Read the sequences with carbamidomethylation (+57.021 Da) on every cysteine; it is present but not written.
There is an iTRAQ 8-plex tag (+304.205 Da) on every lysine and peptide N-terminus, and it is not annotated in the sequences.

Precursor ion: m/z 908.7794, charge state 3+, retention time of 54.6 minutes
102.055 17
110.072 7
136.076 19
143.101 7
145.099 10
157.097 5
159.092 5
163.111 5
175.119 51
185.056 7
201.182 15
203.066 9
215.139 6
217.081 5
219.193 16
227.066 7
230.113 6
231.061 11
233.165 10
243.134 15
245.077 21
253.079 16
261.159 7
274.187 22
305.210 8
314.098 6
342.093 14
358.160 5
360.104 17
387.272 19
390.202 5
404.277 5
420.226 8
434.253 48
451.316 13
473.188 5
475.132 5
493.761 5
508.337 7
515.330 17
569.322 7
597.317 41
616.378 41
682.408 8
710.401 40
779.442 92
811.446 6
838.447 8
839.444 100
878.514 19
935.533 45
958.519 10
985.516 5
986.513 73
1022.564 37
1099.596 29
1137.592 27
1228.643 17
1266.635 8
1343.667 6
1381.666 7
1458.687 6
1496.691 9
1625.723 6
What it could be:
- EYLEFLEDDEDSGVYTQLVR (confident)
Error: +1.6 ppm; Share of listed intensity explained: 87%; Protein match: DNA replication licensing factor MCM3 (C7M84_014359, A0A423STN1); Taxon: Penaeus vannamei; Neutral mass: 2723.316 Da; Order not fixed by the main ion series: none
What each peak is:
175.119	y1 +R
274.187	y2 +V
387.272	y3 +L
515.330	y4 +Q
616.378	y5 +T
779.442	y6 +Y
878.514	y7 +V
935.533	y8 +G
1022.564	y9 +S
1137.592	y10 +D
1266.635	y11 +E
1381.666	y12 +D
1496.691	y13 +D
1625.723	y14 +E
434.253	b1 +E
597.317	b2 +Y
710.401	b3 +L
839.444	b4 +E
986.513	b5 +F
1099.596	b6 +L
1228.643	b7 +E
1343.667	b8 +D
1458.687	b9 +D
569.322	a2
682.408	a3
811.446	a4
958.519	a5
157.097	internal GV
185.056	internal DS-H2O
203.066	internal DS
215.139	internal LE-CO
217.081	internal ED-CO
227.066	internal ED-H2O
230.113	internal TQ
231.061	internal DD
233.165	internal FL-CO
243.134	internal LE
245.077	internal ED
261.159	internal FL
342.093	internal EDD-H2O
358.160	internal LED
360.104	internal EDD
390.202	internal LEF
473.188	internal LEDD
475.132	internal DDED
102.055	imm. E
136.076	imm. Y

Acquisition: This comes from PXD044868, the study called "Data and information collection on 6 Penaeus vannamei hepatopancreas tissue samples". Source species: Penaeus vannamei. Conditions of this sample: material: hepatopancreas; treatment: white spot syndrome virus infection; time: 12 h post infection. Protein cleavage by trypsin. Recorded on Q Exactive HF.